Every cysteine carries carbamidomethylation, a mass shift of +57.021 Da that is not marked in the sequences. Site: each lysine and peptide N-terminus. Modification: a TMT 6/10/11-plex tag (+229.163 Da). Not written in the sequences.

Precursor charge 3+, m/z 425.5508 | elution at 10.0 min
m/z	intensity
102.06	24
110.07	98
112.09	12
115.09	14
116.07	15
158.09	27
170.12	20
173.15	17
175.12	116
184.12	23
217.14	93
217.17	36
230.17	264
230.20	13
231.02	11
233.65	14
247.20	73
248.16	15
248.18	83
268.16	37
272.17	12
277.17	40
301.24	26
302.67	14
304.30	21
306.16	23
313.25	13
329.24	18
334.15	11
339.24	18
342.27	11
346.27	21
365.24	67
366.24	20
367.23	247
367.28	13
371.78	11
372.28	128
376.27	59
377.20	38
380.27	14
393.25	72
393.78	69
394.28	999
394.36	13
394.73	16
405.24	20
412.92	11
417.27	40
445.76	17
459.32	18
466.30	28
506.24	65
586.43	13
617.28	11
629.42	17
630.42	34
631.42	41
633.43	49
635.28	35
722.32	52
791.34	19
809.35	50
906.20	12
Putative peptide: HVSSEEAMR [firm]
Chemical formula: C49[13C]4H88N15[15N]O18S; Precursor error: +1.4 ppm; Matched intensity: 35%; Cleavages seen: 8 of 8; Measured neutral mass: 1273.631 Da
Marked peaks:
102.06	24	immonium E
110.07	98	immonium H
112.09	12	immonium R-NH3
115.09	14	?
116.07	15	?
158.09	27	y1-NH3
170.12	20	?
173.15	17	?
175.12	116	y1
184.12	23	b1 2+
217.14	93	?
217.17	36	?
230.17	264	intact tag
230.20	13	?
231.02	11	?
233.65	14	b2 2+
247.20	73	?
248.16	15	?
248.18	83	?
268.16	37	b3-H2O 2+
272.17	12	?
277.17	40	b3 2+
301.24	26	?
302.67	14	?
304.30	21	?
306.16	23	y2
313.25	13	?
329.24	18	?
334.15	11	?
339.24	18	a1
342.27	11	?
346.27	21	?
365.24	67	?
366.24	20	?
367.23	247	b1
367.28	13	?
371.78	11	?
372.28	128	?
376.27	59	?
377.20	38	y3
380.27	14	?
393.25	72	?
393.78	69	?
394.28	999	?
394.36	13	?
394.73	16	?
405.24	20	?
412.92	11	?
417.27	40	?
445.76	17	?
459.32	18	?
466.30	28	b2
506.24	65	y4
586.43	13	?
617.28	11	y5-H2O
629.42	17	?
630.42	34	?
631.42	41	?
633.43	49	?
635.28	35	y5
722.32	52	y6
791.34	19	y7-H2O
809.35	50	y7
906.20	12	?

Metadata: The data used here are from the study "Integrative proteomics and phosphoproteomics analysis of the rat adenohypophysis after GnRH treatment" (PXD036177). The origin of the sample is Rattus norvegicus. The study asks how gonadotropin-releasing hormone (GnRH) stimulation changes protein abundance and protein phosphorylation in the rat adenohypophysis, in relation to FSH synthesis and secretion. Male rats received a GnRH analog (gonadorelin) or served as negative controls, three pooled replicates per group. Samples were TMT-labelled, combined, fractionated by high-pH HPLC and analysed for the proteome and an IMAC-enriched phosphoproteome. Experimental condition: material: adenohypophysis; multiplexed conditions: negative control and GnRH (gonadorelin) treated. The digesting enzyme was trypsin. Spectra from Q Exactive HF, fragmentation method HCD.